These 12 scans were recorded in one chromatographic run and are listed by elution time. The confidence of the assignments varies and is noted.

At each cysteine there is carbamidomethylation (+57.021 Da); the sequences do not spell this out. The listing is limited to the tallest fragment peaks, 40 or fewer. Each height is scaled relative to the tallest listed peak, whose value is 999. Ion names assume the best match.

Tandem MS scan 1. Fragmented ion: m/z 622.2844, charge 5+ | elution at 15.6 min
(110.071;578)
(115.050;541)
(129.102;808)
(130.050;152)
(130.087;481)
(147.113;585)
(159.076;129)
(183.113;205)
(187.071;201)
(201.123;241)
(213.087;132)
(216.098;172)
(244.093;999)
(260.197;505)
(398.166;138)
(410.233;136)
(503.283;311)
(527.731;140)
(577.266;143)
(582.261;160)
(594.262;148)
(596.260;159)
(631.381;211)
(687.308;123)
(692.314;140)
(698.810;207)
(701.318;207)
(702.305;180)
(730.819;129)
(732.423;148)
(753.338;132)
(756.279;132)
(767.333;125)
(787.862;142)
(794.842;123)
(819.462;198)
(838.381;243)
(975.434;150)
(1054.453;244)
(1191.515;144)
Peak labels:
147.11 y1 +K
260.20 y2 +I
503.28 y4 +NE
631.38 y5 +K
732.42 y6 +T
819.46 y7 +S
410.23 y7^2+
787.86 y14^2+
115.05 b2 +GG
244.09 b3 +E
577.27 b11^2+
698.81 b13^2+ +QD
767.33 b14^2+ +H
129.10 y1-H2O
130.09 y1-NH3
216.10 a3
159.08 int(GE-CO)
183.11 int(VT-H2O)
187.07 int(GE)
201.12 int(VT)
213.09 int(PD)
398.17 int(PDGQ)
110.07 imm. H
ID: GGEVTDHSVRDQDHPDGQENDSTKNEIK
Assignment confidence: 90%
Not ruled out: none close
Explained intensity: 73%
Observed mass: 3106.386 Da

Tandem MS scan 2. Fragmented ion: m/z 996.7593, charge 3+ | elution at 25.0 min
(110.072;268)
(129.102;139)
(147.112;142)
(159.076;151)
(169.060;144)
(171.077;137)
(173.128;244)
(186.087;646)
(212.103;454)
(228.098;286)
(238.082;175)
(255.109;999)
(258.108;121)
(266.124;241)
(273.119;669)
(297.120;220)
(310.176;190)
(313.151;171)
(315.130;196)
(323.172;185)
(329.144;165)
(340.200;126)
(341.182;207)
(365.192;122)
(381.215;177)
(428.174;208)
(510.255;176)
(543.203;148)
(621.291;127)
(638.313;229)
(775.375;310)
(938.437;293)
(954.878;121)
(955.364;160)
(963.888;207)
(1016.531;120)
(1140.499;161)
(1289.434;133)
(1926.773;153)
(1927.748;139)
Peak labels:
147.11 y1 +K
310.18 y2 +Y
381.22 y3 +A
510.26 y4 +E
638.31 y5 +Q
775.38 y6 +H
938.44 y7 +Y
1140.50 y9 +SD
1926.77 y16
963.89 y16^2+
186.09 b2 +AN
273.12 b3 +S
129.10 y1-H2O
621.29 y5-NH3
954.88 y16-H2O^2+
955.36 y16-NH3^2+
169.06 b2-NH3
255.11 b3-H2O
159.08 int(SA)
212.10 int(PN)
258.11 int(QE)
266.12 int(HQ)
313.15 int(PNT)
329.14 int(QEA)
543.20 int(PNTDD)
110.07 imm. H
ID: ANSIGSTSASSVPNTDDEDSDYHQEAYK
Assignment confidence: 90%
Not ruled out: none close
Explained intensity: 73%
Observed mass: 2987.256 Da

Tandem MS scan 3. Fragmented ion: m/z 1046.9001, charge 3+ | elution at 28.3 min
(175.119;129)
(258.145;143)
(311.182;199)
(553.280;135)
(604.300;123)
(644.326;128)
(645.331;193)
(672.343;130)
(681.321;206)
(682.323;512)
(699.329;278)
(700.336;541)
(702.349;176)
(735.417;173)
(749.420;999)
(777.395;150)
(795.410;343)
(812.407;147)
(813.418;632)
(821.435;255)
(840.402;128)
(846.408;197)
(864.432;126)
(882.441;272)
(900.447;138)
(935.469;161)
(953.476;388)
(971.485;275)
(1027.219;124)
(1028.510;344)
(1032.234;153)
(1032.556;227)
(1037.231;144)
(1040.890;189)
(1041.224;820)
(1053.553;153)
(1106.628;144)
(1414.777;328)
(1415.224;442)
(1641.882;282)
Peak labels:
175.12 y1 +R
604.30 y5
1641.88 y15
821.44 y15^2+
1053.55 y20^2+
1414.78 y28^2+
311.18 b3 +GPR
749.42 b16^2+
1106.63 b23^2+
1040.89 prec-H2O^3+
1041.22 prec-NH3^3+
ID: GPRPGSPSALLPGPGRPPPPPTKPPETEAQR
Assignment confidence: 60%
Not ruled out: something unlisted (confidence 40%)
Observed mass: 3137.678 Da

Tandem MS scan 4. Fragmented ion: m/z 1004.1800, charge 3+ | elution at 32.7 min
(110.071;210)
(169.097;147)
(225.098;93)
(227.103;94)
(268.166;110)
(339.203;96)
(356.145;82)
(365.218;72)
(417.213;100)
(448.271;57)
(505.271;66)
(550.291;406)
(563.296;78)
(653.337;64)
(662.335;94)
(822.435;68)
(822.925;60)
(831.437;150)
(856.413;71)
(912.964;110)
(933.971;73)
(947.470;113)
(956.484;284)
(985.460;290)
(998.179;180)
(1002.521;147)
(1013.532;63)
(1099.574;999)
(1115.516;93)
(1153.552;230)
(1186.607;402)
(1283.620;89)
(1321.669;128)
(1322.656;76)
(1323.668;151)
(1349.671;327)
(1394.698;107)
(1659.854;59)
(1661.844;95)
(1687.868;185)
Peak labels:
505.27 y5
1002.52 y10
1099.57 y11 +P
550.29 y11^2+
1186.61 y12 +S
1323.67 y13 +H
662.34 y13^2+
1394.70 y14 +A
1661.84 y17 +PAV
831.44 y17^2+
1013.53 y21^2+
856.41 b8
985.46 b9 +E
1153.55 b11 +PA
1349.67 b13 +PV
1687.87 b17
912.96 b18^2+ +H
956.48 b19^2+ +S
417.21 y4-NH3
653.34 y13-H2O^2+
822.44 y17-H2O^2+
822.93 y17-NH3^2+
947.47 b19-H2O^2+
1321.67 a13
998.18 prec-H2O^3+
169.10 int(PA)
225.10 int(HS)
227.10 int(EP)
268.17 int(APV)
339.20 int(PAVA)
365.22 int(PAPV)
563.30 int(PAVAHS)
110.07 imm. H
ID: EREEGALAEPAPVPAVAHSPPATVEAATSR
Assignment confidence: 90%
Not ruled out: none close
Explained intensity: 92%
Observed mass: 3009.518 Da

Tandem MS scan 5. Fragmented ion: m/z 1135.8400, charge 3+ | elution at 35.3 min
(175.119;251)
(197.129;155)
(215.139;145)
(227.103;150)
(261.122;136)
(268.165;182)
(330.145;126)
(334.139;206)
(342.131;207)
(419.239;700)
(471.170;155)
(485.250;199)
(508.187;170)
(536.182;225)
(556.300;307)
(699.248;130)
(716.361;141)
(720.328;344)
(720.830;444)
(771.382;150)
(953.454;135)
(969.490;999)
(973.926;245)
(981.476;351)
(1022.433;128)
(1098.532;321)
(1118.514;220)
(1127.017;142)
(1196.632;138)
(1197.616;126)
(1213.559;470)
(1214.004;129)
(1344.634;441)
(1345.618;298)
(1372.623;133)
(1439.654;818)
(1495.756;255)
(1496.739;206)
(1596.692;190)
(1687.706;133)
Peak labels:
175.12 y1 +R
419.24 y3 +PF
556.30 y4 +H
771.38 y6 +SQ
969.49 y8 +PT
485.25 y8^2+
1098.53 y9 +E
1213.56 y10 +D
1439.65 y12 +PE
720.33 y12^2+
973.93 y16^2+
215.14 b2 +LT
716.36 b7
981.48 b9 +QH
1372.62 b12 +PYM
197.13 b2-H2O
268.17 b3-H2O
1344.63 a12
227.10 int(PE)
261.12 int(PY)
342.13 int(PED)
471.17 int(PEDE)
508.19 int(PYSC)
720.83 y12^2+ 13C
ID: LTAEMGLQHPYMSPYSCPEDEPTSQHPFR
Assignment confidence: 90%
Not ruled out: none close
Explained intensity: 73%
Observed mass: 3404.498 Da

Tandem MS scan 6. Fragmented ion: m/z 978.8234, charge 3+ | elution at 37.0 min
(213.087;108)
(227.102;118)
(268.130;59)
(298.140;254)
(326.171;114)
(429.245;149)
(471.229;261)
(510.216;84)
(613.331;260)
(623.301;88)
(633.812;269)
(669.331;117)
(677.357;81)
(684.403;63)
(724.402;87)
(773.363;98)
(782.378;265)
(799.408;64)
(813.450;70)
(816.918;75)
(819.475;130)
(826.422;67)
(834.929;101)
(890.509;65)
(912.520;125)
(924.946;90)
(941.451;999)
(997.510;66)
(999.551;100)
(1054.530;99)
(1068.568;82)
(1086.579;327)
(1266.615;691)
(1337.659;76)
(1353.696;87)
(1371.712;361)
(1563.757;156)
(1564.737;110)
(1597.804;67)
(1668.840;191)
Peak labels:
429.25 y4
613.33 y6 +PS
773.36 y7 +C
941.45 y9 +PA
471.23 y9^2+
1054.53 y10 +I
1266.62 y12 +PD
633.81 y12^2+
1337.66 y13 +A
669.33 y13^2+
1563.76 y15 +PE
782.38 y15^2+
924.95 y18^2+ +PST
684.40 b6
813.45 b7 +E
912.52 b8 +V
999.55 b9 +S
1086.58 b10 +S
1371.71 b13 +PST
1597.80 b15 +PE
799.41 b15^2+
1668.84 b16 +A
834.93 b16^2+
997.51 b19^2+ +PDI
1068.57 b10-H2O
1353.70 b13-H2O
677.36 b13-H2O^2+
826.42 b16-NH3^2+
213.09 int(PD)
227.10 int(PE)
298.14 int(PEA)
326.17 int(PDI)
510.22 int(PEAPD)
623.30 int(PEAPDI)
ID: LRLSVDEVSSPSTPEAPDIPACPSPGQK
Assignment confidence: 90%
Not ruled out: none close
Explained intensity: 92%
Observed mass: 2933.448 Da

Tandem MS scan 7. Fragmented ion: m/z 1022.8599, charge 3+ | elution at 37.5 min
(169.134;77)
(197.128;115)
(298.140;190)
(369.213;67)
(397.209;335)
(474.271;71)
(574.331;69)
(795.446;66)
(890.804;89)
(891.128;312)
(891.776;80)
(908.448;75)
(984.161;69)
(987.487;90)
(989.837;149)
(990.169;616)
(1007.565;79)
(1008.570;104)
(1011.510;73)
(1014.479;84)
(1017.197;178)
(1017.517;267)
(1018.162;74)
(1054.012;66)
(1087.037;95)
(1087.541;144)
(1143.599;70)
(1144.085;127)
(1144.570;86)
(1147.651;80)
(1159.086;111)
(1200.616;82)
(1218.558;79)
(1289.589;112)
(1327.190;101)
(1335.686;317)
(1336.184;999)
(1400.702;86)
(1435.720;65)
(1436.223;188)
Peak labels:
795.45 y6
1011.51 y8 +TD
1087.04 y19^2+
1143.60 y20^2+ +L
1335.69 y24^2+
1435.72 y26^2+ +AE
989.84 y27^3+ +P
197.13 b2 +VP
397.21 b4 +AE
1327.19 y24-NH3^2+
169.13 a2
369.21 a4
1017.20 prec-NH3^3+
298.14 int(PAE)
1087.54 y19^2+ 13C
1436.22 y26^2+ 13C
ID: VPAEPSSLLSLSASHNQLSHTDLELHQR
Assignment confidence: 60%
Not ruled out: something unlisted (confidence 40%)
Observed mass: 3065.558 Da

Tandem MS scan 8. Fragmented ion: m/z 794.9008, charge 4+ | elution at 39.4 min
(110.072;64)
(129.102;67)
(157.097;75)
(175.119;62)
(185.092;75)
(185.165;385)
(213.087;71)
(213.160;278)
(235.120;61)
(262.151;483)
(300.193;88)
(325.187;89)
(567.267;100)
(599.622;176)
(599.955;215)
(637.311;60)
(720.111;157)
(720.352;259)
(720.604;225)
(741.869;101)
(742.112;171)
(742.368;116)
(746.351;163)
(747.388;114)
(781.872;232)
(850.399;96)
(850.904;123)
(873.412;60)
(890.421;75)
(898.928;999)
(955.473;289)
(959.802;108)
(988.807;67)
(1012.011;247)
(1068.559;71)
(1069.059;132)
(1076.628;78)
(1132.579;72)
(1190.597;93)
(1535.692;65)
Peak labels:
175.12 y1 +R
262.15 y2 +S
746.35 y13^2+
781.87 y14^2+ +A
850.40 y15^2+ +H
567.27 y15^3+
898.93 y16^2+ +P
599.62 y16^3+
955.47 y17^2+ +L
637.31 y17^3+
1012.01 y18^2+ +L
1068.56 y19^2+ +L
1132.58 y20^2+ +Q
959.80 y26^3+
988.81 y27^3+ +S
213.16 b2 +LV
300.19 b3 +S
890.42 y16-NH3^2+
185.17 a2
157.10 int(SP-CO)
185.09 int(SP)
213.09 int(PD)
235.12 int(PH)
110.07 imm. H
599.96 y16^3+ 13C
850.90 y15^2+ 13C
1069.06 y19^2+ 13C
ID: LVSPDGTQDQLLLPHAGYARPWSPAEDSR
Assignment confidence: 90%
Not ruled out: none close
Explained intensity: 75%
Observed mass: 3175.574 Da

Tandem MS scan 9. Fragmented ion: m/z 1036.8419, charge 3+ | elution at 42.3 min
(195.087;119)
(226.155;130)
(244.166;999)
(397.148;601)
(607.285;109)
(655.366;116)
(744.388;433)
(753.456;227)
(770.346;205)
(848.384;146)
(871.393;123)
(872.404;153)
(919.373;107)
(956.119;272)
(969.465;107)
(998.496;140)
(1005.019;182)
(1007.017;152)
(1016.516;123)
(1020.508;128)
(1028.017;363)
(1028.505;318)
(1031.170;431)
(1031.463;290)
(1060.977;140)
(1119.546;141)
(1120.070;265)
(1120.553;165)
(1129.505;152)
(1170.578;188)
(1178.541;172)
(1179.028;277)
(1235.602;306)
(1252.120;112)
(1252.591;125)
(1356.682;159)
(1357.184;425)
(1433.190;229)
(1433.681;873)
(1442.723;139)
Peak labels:
244.17 y2 +PK
753.46 y7
1119.55 y20^2+
1356.68 y24^2+
195.09 b2 +HG
397.15 b4 +SD
607.29 b6 +PL
770.35 b7 +Y
871.39 b8 +T
1178.54 b21^2+
1433.19 b26^2+
226.16 y2-H2O
1031.17 prec-NH3^3+
1357.18 y24^2+ 13C
ID: HGSDPLYTPEPDTCHELLGHVPLLADPK
Assignment confidence: 90%
Not ruled out: none close
Explained intensity: 41%
Observed mass: 3107.504 Da

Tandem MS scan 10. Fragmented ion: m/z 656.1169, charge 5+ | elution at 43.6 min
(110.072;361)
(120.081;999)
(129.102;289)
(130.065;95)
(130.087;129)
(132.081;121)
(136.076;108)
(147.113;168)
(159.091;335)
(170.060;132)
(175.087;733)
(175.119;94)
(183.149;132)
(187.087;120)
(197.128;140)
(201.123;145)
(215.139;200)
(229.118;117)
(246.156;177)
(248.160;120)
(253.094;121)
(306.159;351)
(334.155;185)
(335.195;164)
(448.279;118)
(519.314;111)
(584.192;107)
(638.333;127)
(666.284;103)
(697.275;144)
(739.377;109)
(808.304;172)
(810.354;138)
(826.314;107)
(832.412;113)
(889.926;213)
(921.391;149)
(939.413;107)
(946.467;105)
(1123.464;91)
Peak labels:
147.11 y1 +K
248.16 y2 +T
335.20 y3 +S
448.28 y4 +L
519.31 y5 +A
739.38 y13^2+
832.41 y15^2+ +AD
889.93 y16^2+ +D
946.47 y17^2+ +I
334.16 b2 +FW
129.10 y1-H2O
130.09 y1-NH3
306.16 a2
201.12 int(LS)
229.12 int(LD)
253.09 int(DH)
110.07 imm. H
120.08 imm. F
ID: FWELDTDHDLLIDADDLARHNDHALSTK
Assignment confidence: 90%
Not ruled out: none close
Explained intensity: 52%
Observed mass: 3275.548 Da

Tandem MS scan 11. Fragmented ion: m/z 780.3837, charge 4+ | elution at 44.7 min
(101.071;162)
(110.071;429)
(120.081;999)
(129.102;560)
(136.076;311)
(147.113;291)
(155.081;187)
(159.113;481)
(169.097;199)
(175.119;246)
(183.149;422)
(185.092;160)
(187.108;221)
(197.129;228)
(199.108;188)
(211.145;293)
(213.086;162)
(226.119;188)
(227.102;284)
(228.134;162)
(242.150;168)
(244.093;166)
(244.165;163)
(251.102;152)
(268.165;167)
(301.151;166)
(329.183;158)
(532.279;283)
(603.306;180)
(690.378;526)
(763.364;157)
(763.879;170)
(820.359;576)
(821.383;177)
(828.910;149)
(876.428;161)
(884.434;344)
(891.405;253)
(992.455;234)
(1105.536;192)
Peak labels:
147.11 y1 +K
532.28 y5
603.31 y6 +A
820.36 y8 +GC
891.41 y9 +A
992.46 y10 +T
1105.54 y11 +L
187.11 b2 +SV
301.15 b3 +N
763.36 b13^2+
884.43 b15^2+ +NQ
129.10 y1-H2O
329.18 y3-NH3
169.10 b2-H2O
159.11 a2
228.13 int(QV)
244.09 int(DQ)
101.07 imm. Q
110.07 imm. H
120.08 imm. F
ID: SVNMDELKHQVMINQFVLTAGCAADQAK
Assignment confidence: 90%
Not ruled out: none close
Explained intensity: 58%
Observed mass: 3117.506 Da

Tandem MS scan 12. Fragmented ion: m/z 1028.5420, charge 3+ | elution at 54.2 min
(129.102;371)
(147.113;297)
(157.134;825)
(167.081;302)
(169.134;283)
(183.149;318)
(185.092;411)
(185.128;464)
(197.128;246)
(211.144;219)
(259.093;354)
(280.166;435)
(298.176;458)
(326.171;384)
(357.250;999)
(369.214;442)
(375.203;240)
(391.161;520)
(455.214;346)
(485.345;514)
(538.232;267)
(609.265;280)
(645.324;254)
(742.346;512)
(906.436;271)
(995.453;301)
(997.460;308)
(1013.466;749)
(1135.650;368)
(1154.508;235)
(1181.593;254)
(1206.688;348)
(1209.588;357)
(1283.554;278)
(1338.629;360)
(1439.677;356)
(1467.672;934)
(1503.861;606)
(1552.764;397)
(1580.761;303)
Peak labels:
147.11 y1 +K
357.25 y3 +PI
485.35 y4 +K
1135.65 y9
1206.69 y10 +A
1503.86 y13 +PSL
185.13 b2 +AL
742.35 b7
1013.47 b10 +PSS
1209.59 b12 +PV
1338.63 b13 +E
1467.67 b14 +E
1580.76 b15 +L
129.10 y1-H2O
995.45 b10-H2O
157.13 a2
1181.59 a12
1439.68 a14
1552.76 a15
167.08 int(PS-H2O)
169.13 int(PV-CO)
183.15 int(LP-CO)
185.09 int(PS)
197.13 int(PV)
211.14 int(LP)
259.09 int(EE)
280.17 int(LPS-H2O)
298.18 int(LPS)
326.17 int(PVE)
369.21 int(PSLA)
375.20 int(NFL)
391.16 int(FEN)
455.21 int(PVEE)
538.23 int(FENF)
645.32 int(PSLAFE)
ID: ALNGDDRPSSPVEELPSLAFENFLKPIK
Assignment confidence: 90%
Not ruled out: none close
Explained intensity: 92%
Observed mass: 3082.604 Da

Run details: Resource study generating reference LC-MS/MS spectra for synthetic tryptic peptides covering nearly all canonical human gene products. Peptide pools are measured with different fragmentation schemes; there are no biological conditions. The sample: run type: standard. Acquired with HCD fragmentation. Material: synthetic peptides.